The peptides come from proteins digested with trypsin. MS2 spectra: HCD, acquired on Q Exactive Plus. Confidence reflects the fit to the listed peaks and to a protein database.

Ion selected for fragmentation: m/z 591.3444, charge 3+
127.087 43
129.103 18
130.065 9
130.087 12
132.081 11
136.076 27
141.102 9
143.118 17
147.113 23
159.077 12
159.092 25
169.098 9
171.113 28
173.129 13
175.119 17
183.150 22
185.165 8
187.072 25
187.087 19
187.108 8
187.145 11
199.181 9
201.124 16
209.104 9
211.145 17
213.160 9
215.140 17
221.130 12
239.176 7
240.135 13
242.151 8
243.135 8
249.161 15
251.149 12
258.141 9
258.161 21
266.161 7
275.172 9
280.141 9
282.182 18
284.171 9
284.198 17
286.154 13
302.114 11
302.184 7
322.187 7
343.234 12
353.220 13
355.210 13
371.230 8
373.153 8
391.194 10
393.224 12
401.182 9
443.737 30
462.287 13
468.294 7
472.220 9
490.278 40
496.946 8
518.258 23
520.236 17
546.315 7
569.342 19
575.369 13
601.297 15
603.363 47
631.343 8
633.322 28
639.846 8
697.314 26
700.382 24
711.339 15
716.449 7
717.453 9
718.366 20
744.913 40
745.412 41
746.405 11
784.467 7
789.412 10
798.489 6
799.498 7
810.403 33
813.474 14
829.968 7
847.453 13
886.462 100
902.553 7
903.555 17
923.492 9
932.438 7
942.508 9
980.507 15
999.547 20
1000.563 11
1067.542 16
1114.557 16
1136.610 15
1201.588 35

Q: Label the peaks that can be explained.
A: 129.103 [y1-H2O] | 130.087 [y1-NH3] | 143.118 [a2] | 147.113 [y1] | 171.113 [b2] | 201.124 [y2-NH3] | 275.172 [y3] | 280.141 [AAH internal] | 282.182 [PLA internal] | 284.198 [b3] | 322.187 [AHL internal] | 353.220 [PLAA internal] | 393.224 [LAAH internal] | 443.737 [y10^2+] | 490.278 [PLAAH internal] | 496.946 [y16^3+] | 518.258 [y6] | 603.363 [PLAAHL internal] | 631.343 [y7] | 639.846 [y14^2+] | 744.913 [y16^2+] | 745.412 [y16^2+ 13C] | 789.412 [y9] | 829.968 [y18^2+] | 886.462 [y10] | 999.547 [y11] | 1136.610 [y12]

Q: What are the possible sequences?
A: LGLPLAAHLPASLGGEGAK
Confidence: firm, 99%
Probably mixed in: VWDAVSGDELMTLAHK (3+), giving 284.171 [y2] | 286.154 [b2] | 355.210 [y3] | 401.182 [b3] | 468.294 [y4] | 472.220 [b4] | 569.342 [y5] | 700.382 [y6] | 942.508 [y8] | 1114.557 [y10] | 1201.588 [y11]